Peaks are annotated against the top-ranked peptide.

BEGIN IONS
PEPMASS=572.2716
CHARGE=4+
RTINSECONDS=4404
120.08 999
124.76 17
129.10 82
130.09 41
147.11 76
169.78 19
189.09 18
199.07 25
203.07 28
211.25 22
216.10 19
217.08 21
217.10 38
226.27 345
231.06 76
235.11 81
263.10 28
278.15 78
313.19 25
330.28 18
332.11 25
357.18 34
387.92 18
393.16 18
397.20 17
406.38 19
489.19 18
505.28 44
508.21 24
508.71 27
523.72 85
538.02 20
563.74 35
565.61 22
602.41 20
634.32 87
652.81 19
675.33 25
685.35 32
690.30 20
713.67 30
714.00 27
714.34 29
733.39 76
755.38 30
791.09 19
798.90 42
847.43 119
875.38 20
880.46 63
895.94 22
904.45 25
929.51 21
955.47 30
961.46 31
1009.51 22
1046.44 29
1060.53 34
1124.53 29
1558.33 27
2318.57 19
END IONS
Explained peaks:
147.11,y1+ +K
278.15,y2+ +M
505.28,y4+ +NI
634.32,y5+ +E
733.39,y6+ +V
880.46,y7+ +F
1124.53,y9+ +DE
755.38,y12++ +KEK
798.90,y13++ +S
847.43,y14++ +P
904.45,y15++ +N
675.33,y17+++ +DT
713.67,y18+++ +D
263.10,b2+ +FD
714.00,b18+++
129.10,y1-H2O+
130.09,y1-NH3+
895.94,y15-NH3++
235.11,a2+
189.09,int DT-CO
199.07,int DT-H2O
203.07,int DD-CO
216.10,int TN
217.08,int DT
231.06,int DD
313.19,int PSK
332.11,int DDT
357.18,int ENI
685.35,int PSKEKD
120.08,immonium F
Top hit: FDDTNPSKEKDEFVENIMK (0.99)
Formula: C99H152N24O36S
Precursor mass error: +2.2 ppm
Cleavages seen: 13 of 18
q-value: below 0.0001
Source protein: glutamate--tRNA ligase (CHLRE_11g467547v5, A8JF35)
Position in protein: 272-290
Neutral mass: 2285.057 Da
Stretches of unproven order: D3-T4, K8-K10, D11-E12, N16-I17

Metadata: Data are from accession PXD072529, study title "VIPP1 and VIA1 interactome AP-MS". Species in the dataset: Synechocystis sp. PCC 6803 and Chlamydomonas reinhardtii. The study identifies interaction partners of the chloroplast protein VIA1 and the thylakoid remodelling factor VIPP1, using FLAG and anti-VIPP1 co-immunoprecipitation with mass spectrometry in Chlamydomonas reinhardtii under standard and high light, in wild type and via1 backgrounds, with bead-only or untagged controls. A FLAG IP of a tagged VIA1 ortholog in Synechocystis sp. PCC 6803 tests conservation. The sample: extract: co-immunoprecipitation eluate, in-gel trypsin digest. Digestion enzyme: trypsin. MS2 fragmentation method: HCD.